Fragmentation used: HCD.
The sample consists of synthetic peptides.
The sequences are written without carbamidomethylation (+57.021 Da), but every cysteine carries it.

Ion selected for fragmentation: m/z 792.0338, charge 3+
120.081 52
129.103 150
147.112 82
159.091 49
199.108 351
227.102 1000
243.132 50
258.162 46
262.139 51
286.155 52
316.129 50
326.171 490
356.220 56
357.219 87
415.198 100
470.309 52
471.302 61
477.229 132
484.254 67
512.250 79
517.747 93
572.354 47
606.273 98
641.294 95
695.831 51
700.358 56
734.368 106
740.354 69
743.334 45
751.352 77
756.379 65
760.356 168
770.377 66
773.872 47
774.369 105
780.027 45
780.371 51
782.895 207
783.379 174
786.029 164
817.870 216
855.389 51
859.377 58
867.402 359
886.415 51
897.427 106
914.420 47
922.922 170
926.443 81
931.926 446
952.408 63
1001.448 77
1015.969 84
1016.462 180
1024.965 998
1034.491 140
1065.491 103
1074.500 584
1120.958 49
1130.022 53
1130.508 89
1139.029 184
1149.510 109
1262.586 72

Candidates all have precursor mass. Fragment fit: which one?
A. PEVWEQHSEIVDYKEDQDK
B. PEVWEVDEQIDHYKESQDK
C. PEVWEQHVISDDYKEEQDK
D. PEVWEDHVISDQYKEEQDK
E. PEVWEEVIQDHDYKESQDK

B, which is PEVWEVDEQIDHYKESQDK. A count of matched b and y ions gives 11 for A, 24 for B, 11 for C, 11 for D and 16 for E.

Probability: 99%
Labelled peaks: 129.103 y1-H2O, 147.112 y1, 159.091 Imm-W, 199.108 a2, 227.102 b2, 258.162 int. VW-CO, 262.139 y2, 286.155 int. VW, 316.129 int. WE, 326.171 b3, 415.198 int. EVW, 477.229 y4, 484.254 a4, 512.250 b4, 517.747 y8++, 606.273 y5, 641.294 b5, 695.831 y11++, 734.368 y6, 740.354 b6, 751.352 y12-H2O++, 760.356 y12++, 786.029 precursor-H2O+++, 817.870 y13++, 855.389 b7, 867.402 y14++, 897.427 y7, 922.922 y15-H2O++, 931.926 y15++, 1015.969 y16-H2O++, 1016.462 y16-H2O++ iso1, 1024.965 y16++, 1034.491 y8, 1065.491 y17-H2O++, 1074.500 y17++, 1130.022 y18-H2O++, 1130.508 y18-NH3++, 1139.029 y18++, 1149.510 y9, 1262.586 y10